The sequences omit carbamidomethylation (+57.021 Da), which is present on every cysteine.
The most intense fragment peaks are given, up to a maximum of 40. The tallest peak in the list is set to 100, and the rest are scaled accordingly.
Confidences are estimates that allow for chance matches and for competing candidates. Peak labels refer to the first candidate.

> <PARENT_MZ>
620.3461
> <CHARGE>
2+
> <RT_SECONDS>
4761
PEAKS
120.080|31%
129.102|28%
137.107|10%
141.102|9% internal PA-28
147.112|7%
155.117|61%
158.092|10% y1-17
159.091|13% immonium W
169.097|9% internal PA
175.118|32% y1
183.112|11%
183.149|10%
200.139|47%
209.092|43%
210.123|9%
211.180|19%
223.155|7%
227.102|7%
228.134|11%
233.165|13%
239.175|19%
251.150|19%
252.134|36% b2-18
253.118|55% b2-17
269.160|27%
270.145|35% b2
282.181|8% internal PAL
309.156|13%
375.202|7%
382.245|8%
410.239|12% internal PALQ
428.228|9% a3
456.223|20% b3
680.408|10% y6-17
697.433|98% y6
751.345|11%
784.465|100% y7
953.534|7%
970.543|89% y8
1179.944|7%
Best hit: (+26)-DKWSPALQIR (confidence 35%)
Observed mass: 1238.678 Da

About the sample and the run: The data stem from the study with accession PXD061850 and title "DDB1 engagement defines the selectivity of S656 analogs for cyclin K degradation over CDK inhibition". The sample was sourced from Homo sapiens. Sample conditions: strain: OCI-AML5; material: cells. The proteins were cleaved with trypsin. Acquisition details: instrument Q Exactive HF, fragmentation HCD.